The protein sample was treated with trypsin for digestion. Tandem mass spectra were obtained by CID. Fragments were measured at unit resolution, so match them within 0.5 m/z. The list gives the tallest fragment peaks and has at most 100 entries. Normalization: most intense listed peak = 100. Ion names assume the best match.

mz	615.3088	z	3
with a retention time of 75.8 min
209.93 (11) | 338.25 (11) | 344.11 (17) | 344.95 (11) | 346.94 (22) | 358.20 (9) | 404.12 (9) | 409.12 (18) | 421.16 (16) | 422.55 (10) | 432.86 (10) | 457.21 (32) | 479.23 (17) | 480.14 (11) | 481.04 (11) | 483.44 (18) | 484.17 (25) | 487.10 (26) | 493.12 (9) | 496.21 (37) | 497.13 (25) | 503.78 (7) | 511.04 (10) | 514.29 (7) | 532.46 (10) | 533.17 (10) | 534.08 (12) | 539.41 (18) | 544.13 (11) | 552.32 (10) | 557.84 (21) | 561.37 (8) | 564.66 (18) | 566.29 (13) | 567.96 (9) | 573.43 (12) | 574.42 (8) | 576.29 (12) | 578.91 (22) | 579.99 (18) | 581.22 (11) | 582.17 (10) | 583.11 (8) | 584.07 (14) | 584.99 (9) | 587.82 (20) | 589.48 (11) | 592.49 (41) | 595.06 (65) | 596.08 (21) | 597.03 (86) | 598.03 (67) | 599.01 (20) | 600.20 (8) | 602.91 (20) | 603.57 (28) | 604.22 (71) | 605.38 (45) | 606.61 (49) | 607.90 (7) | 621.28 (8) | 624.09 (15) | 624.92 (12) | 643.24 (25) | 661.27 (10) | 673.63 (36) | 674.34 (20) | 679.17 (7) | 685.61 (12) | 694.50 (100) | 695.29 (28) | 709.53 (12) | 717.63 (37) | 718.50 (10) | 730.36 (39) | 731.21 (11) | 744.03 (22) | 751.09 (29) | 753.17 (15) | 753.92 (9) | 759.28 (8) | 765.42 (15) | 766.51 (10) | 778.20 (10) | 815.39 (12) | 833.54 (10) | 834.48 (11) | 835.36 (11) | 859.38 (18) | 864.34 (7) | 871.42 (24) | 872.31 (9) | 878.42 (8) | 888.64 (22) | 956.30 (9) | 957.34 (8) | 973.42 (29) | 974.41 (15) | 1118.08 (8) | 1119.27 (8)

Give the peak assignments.
730.36 = y6, 859.38 = y7, 973.42 = y8, 592.49 = y10²⁺, 621.28 = y11²⁺, 694.50 = y12²⁺, 751.09 = y13²⁺, 815.39 = y14²⁺, 344.11 = b3, 457.21 = b4, 604.22 = b5, 661.27 = b6, 871.42 = b8, 493.12 = b9²⁺, 557.84 = b10²⁺, 576.29 = a5, 643.24 = y5 or b6-H2O, 731.21 = y6 13C, 872.31 = b8 13C, 974.41 = y8 13C

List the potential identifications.
VDEIFGPINESYFSVK
Assignment confidence: almost certain

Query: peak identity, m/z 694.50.
The ion y12²⁺ accounts for m/z 694.50: the last 12 residues (FGPINESYFSVK), charge 2+.

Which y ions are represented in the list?
y6, y7, y8, y10, y11, y12, y13 and y14.

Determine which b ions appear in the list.
b3, b4, b5, b6, b8, b9 and b10.

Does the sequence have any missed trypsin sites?
Missed sites: 0.